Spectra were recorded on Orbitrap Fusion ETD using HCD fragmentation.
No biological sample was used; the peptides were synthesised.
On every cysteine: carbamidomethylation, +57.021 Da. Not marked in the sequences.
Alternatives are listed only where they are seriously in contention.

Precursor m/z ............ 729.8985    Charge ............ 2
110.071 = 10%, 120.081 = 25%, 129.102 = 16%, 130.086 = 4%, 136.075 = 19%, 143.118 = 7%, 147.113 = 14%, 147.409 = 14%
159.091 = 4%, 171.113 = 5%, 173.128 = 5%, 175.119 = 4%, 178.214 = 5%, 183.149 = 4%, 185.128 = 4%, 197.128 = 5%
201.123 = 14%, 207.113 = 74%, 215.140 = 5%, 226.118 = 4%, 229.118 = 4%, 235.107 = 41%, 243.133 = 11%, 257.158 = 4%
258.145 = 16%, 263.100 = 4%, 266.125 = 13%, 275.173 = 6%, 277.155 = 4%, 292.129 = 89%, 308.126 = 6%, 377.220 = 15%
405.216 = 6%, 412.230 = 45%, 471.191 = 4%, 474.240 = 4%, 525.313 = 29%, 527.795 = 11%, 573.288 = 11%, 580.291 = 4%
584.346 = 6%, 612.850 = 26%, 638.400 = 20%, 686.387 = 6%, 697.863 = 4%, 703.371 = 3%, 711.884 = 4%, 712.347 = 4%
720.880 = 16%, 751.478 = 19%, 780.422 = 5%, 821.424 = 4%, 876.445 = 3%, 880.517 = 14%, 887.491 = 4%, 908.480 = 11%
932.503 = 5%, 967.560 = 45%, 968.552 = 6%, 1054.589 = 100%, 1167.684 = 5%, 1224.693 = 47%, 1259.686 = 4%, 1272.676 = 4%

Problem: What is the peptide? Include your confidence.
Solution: SFGLSSELLLHQK (firm)

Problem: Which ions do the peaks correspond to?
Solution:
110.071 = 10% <imm. H>, 120.081 = 25% <imm. F>, 129.102 = 16% <y1-H2O>, 130.086 = 4% <y1-NH3>, 136.075 = 19% <n/a>, 143.118 = 7% <int. GL-CO>, 147.113 = 14% <y1>, 147.409 = 14% <n/a>
159.091 = 4% <n/a>, 171.113 = 5% <int. GL>, 173.128 = 5% <int. LS-CO>, 175.119 = 4% <n/a>, 178.214 = 5% <n/a>, 183.149 = 4% <n/a>, 185.128 = 4% <n/a>, 197.128 = 5% <n/a>
201.123 = 14% <int. LS>, 207.113 = 74% <a2>, 215.140 = 5% <int. EL-CO>, 226.118 = 4% <n/a>, 229.118 = 4% <n/a>, 235.107 = 41% <b2>, 243.133 = 11% <int. EL>, 257.158 = 4% <y2-H2O>
258.145 = 16% <y2-NH3>, 263.100 = 4% <n/a>, 266.125 = 13% <int. HQ>, 275.173 = 6% <y2>, 277.155 = 4% <n/a>, 292.129 = 89% <b3>, 308.126 = 6% <n/a>, 377.220 = 15% <a4>
405.216 = 6% <b4>, 412.230 = 45% <y3>, 471.191 = 4% <n/a>, 474.240 = 4% <b5-H2O>, 525.313 = 29% <y4>, 527.795 = 11% <y9++>, 573.288 = 11% <n/a>, 580.291 = 4% <n/a>
584.346 = 6% <y10++>, 612.850 = 26% <y11++>, 638.400 = 20% <y5>, 686.387 = 6% <y12++>, 697.863 = 4% <n/a>, 703.371 = 3% <n/a>, 711.884 = 4% <n/a>, 712.347 = 4% <n/a>
720.880 = 16% <precursor-H2O++>, 751.478 = 19% <y6>, 780.422 = 5% <n/a>, 821.424 = 4% <n/a>, 876.445 = 3% <n/a>, 880.517 = 14% <y7>, 887.491 = 4% <n/a>, 908.480 = 11% <n/a>
932.503 = 5% <n/a>, 967.560 = 45% <y8>, 968.552 = 6% <y8 13C>, 1054.589 = 100% <y9>, 1167.684 = 5% <y10>, 1224.693 = 47% <y11>, 1259.686 = 4% <n/a>, 1272.676 = 4% <n/a>

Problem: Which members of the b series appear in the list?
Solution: b2, b3 and b4.

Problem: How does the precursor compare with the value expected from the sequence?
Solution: Theoretical m/z = 729.9012, thus error = -3.7 ppm.

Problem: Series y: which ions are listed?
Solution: y1, y2, y3, y4, y5, y6, y7, y8, y9, y10, y11 and y12.

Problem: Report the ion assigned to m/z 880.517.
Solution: Peak at m/z 880.517, assigned y7: the last 7 residues (ELLLHQK), charge 1+.